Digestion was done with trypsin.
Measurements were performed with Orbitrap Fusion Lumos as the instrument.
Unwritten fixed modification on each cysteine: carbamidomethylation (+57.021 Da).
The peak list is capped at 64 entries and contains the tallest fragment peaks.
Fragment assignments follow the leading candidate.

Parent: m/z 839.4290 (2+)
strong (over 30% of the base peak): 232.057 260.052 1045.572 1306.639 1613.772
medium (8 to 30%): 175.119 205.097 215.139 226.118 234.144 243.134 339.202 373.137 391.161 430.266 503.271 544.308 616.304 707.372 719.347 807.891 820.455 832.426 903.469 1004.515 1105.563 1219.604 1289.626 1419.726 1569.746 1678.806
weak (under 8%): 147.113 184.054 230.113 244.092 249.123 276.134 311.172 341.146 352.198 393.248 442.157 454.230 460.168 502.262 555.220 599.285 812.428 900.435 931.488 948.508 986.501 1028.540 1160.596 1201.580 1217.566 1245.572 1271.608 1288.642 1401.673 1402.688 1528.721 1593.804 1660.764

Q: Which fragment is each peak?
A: y1 147.113; y2 234.144; y4 430.266; y5 544.308; y6 707.372; y7 820.455; y8 948.508; y9 1045.572; y10 1160.596; y12 1288.642; b2 243.134; y8-17 931.488; y9-17 1028.540; a2 215.139; int. GAD 244.092; int. FGA 276.134; int. NPV 311.172; int. PQI 339.202; int. DPQ 341.146; int. FGAD 391.161; int. DPQI 454.230; int. PQIY 502.262; int. PQIYN 616.304

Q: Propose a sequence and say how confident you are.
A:
1) LEFGADPQIYNPVSK (very high, 99%)

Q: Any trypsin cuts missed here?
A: None.

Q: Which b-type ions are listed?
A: b2.

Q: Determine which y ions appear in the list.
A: y1, y2, y4, y5, y6, y7, y8, y9, y10 and y12.